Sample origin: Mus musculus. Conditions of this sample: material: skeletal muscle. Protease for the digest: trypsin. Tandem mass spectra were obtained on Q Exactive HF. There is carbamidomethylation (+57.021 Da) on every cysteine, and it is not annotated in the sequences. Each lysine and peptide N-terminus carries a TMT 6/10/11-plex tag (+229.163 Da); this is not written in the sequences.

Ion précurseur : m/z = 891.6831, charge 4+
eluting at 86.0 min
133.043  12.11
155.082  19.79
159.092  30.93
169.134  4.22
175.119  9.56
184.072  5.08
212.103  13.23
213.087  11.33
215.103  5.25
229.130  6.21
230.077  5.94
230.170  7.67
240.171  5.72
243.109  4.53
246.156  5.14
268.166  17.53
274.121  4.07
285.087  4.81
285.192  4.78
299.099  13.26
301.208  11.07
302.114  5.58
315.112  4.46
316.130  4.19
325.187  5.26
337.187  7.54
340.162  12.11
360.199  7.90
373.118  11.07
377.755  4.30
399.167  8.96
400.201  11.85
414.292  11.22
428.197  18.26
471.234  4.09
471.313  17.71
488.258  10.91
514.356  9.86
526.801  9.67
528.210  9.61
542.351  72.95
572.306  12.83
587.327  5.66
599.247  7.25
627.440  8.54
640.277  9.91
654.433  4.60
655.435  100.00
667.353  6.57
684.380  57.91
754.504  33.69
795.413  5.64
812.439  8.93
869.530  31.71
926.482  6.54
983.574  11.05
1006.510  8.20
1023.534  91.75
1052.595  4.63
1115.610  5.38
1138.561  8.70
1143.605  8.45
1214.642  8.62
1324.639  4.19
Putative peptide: ALGALVDNCAPGLCPDWEAWDPNQPVQNAR, secure
Modified residues: only the fixed ones; Formula: C152[13C]4H236N43[15N]O48S2; Mass error: +3.0 ppm; Intensity explained: 89%; Bonds covered: 21 of 29; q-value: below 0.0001; Measured neutral mass: 3562.703 Da; Order not fixed by the main ion series: P11-A19
Interpreted peaks:
ion	m/z
b5	655.44
y9	1023.53
b4	542.35
y6	684.38
b6	754.50
b7	869.53
imm. W	159.09
int(PG)	155.08
int(PGLC)	428.20
b3	471.31
int(PGL)	268.17
int(PN)	212.10
imm. C(cam)	133.04
int(PNQ)	340.16
int(PD)	213.09
b2	414.29
b1	301.21
int(CPD)	373.12
b8	983.57
y4	488.26
int(PGLCPD)	640.28
a4	514.36
int(PDWE)	528.21
y1	175.12
int(PDW)	399.17
y7	812.44
y10	1138.56
b10	1214.64
a5	627.44
b9	1143.61
y9-NH3	1006.51
y3	360.20
cleaved tag	230.17
int(PDWEA)	599.25
y6-NH3	667.35
y8	926.48
y2-NH3	229.13
int(DN)	230.08
y5	587.33
y7-NH3	795.41
int(DW)	302.11
a9	1115.61
int(QPV)	325.19
int(VD)	215.10
y2	246.16
int(NQ)	243.11
y11	1324.64
int(WE)	316.13
y4-NH3	471.23
int(LC)	274.12